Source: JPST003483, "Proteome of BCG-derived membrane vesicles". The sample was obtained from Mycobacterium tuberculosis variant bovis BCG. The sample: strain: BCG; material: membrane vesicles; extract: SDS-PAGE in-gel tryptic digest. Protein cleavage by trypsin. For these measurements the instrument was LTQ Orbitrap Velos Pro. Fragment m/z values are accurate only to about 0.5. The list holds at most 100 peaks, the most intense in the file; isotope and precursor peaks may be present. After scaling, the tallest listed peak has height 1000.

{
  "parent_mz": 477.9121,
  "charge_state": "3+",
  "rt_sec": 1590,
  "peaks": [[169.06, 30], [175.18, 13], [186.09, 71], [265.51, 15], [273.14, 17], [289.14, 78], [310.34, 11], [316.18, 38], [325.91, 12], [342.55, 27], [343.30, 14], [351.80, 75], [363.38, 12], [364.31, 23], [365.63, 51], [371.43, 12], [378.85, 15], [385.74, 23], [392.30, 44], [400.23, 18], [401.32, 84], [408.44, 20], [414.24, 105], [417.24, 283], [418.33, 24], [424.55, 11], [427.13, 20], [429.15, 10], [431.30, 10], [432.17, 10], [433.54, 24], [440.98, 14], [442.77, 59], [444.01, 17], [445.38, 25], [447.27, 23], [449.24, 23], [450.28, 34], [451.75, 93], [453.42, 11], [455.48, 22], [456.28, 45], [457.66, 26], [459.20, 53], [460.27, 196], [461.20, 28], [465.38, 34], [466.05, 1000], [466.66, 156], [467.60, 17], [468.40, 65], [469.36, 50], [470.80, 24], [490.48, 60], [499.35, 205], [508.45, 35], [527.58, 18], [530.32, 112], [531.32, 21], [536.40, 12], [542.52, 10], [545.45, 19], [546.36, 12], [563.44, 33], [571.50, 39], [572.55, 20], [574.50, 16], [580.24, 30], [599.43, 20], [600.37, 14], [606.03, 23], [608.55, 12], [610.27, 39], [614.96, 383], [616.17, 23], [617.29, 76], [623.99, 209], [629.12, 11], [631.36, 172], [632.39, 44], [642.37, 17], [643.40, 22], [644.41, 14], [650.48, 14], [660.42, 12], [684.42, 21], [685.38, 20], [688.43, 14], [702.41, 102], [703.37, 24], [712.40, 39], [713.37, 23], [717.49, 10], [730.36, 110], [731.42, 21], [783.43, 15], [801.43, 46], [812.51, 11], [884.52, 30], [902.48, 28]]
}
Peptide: GQSSADAIATLQNR
Assignment confidence: 99%
Modifications: none | Formula: C57H98N20O23 | Calculated monoisotopic mass: 1430.7114 Da | Bonds covered: 7 of 13 | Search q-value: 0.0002 | From protein: Serine/threonine-protein kinase PknB (pknB, P9WI81) | Location: 367-380 | Measured neutral mass: 1430.714 Da | Residues the ladder does not order: G1-Q2, S3-A7, N13-R14
Assigned peaks:
b2-NH3	169.06
b2	186.09
y2	289.14
b9(2+)	401.32
b5-NH3	414.24
y3	417.24
y3 M+1	418.33
b10(2+)	451.75
b11-H2O(2+)	499.35
y4	530.32
y4 M+1	531.32
y12-H2O(2+)	614.96
b7	617.29
y12(2+)	623.99
y5	631.36
y5 M+1	632.39
y6-H2O	684.42
y6	702.41
y6 M+1	703.37
b8	730.36
b8 M+1	731.42
b9	801.43
b10	902.48